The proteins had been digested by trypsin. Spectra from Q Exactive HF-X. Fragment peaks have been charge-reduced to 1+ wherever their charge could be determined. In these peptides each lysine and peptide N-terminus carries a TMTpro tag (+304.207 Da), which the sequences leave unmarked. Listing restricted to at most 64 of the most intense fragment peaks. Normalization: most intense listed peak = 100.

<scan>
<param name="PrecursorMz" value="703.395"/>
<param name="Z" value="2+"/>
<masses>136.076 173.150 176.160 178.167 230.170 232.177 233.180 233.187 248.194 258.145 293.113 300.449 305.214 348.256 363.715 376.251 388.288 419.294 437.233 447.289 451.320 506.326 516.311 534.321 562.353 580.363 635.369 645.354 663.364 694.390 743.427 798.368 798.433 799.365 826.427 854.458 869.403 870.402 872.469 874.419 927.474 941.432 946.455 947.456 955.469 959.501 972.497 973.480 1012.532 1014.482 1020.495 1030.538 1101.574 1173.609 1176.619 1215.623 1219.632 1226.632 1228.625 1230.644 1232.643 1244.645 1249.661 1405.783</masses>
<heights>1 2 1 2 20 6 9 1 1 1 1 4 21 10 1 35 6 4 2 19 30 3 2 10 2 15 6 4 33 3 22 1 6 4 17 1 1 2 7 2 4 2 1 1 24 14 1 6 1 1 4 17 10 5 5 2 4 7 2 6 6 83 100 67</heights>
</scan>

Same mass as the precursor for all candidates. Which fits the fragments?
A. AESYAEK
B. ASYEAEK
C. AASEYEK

AASEYEK, listed as C. b and y ions matched: 6 for A, 6 for B and 12 for C.

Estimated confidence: 99%
Assignments:
immonium Y: 136.08
tag ion: 305.21
a1: 348.26
b1: 376.25
a2: 419.29
b2: 447.29
y1: 451.32
a3: 506.33
b3-H2O: 516.31
b3: 534.32
y2-H2O: 562.35
y2: 580.36
a4: 635.37
b4-H2O: 645.35
b4: 663.36
p-H2O++: 694.39
y3: 743.43
a5: 798.43
b5: 826.43
y4-H2O: 854.46
y4: 872.47
a6: 927.47
b6: 955.47
y5: 959.50
y6-H2O: 1012.53
y6: 1030.54
p: 1405.78